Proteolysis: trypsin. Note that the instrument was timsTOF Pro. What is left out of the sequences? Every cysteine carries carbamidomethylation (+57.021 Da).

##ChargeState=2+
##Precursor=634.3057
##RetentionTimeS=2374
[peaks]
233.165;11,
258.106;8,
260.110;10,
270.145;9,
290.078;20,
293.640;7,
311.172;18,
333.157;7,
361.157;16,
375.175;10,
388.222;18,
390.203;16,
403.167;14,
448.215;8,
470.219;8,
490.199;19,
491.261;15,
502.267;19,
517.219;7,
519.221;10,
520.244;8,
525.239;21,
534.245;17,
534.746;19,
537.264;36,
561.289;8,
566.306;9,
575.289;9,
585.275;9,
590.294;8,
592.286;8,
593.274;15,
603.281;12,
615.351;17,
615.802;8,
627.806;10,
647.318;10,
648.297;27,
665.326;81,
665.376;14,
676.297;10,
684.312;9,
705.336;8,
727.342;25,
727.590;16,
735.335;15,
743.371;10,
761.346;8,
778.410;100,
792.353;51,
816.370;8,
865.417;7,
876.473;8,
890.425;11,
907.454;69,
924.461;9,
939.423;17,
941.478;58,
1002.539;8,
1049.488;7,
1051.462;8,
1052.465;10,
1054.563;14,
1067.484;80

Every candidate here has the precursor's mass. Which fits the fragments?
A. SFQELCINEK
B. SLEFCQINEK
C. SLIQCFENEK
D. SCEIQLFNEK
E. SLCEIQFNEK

Candidate E: SLCEIQFNEK. Ion types: b and y; matched: 1 for A, 3 for B, 3 for C, 4 for D and 10 for E.

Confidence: confident, 99%
Peaks accounted for: 778.41 y6, 665.33 y5, 1067.48 y8, 907.45 y7, 537.26 y4, 648.30 y5-NH3, 525.24 y8-H2O 2+, 290.08 int. CE, 534.75 y8 2+ isotope, 490.20 b4, 534.25 y8 2+, 361.16 b3, 390.20 y3, 403.17 int. LCE, 603.28 b5, 890.43 y7-NH3, 647.32 y5-H2O, 519.22 int. QFNE, 585.28 b5-H2O, 575.29 a5, 520.24 y4-NH3, 333.16 a3